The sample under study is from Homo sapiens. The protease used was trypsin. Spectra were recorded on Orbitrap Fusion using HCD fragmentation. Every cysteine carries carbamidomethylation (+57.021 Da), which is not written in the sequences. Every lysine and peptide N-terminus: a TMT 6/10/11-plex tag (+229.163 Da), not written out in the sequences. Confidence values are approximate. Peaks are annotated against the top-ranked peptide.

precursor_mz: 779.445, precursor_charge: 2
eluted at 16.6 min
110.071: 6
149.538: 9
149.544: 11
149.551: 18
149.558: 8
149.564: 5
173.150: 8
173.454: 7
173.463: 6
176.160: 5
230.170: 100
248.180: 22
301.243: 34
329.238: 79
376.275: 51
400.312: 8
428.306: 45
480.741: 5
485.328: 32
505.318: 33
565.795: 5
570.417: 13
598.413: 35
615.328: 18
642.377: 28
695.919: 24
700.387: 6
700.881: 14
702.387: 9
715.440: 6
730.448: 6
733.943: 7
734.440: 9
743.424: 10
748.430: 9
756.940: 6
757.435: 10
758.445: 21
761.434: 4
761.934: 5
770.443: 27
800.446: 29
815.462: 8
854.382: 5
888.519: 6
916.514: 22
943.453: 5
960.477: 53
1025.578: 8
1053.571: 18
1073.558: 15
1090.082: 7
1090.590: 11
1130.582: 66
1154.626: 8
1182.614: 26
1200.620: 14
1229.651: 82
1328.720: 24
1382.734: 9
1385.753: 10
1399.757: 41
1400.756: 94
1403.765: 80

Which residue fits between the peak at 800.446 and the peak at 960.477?
The gap equals 160.031 and corresponds to cysteine (C) with carbamidomethylation, which has a residue mass of 160.031.

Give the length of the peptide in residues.
It contains 10 residues.

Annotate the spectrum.
imm H 110.071, tag ion 230.170, a1 301.243, b1 329.238, y1 376.275, a2 400.312, b2 428.306, y6 2+ 480.741, b3 485.328, y2 505.318, y8 2+ 565.795, a4 570.417, b4 598.413, y9 2+ 615.328, y3 642.377, a5 730.448, y4 743.424, b5 758.445, precursor-H2O 2+ 770.443, y5 800.446, b6 815.462, a7 888.519, b7 916.514, y6-NH3 943.453, y6 960.477, a8 1025.578, b8 1053.571, y7 1073.558, y8 1130.582, b9 1182.614, y9 1229.651

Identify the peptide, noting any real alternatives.
  VVGICGTHEK (prob. 99%)

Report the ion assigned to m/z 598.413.
The identity of the m/z 598.413 peak is b4: the first 4 residues (VVGI), charge 1+.

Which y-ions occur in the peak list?
y1, y2, y3, y4, y5, y6, y7, y8 and y9.

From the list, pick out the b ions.
b1, b2, b3, b4, b5, b6, b7, b8 and b9.

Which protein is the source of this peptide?
Prostaglandin reductase 2 (PTGR2, Q8N8N7), residues 183 to 192.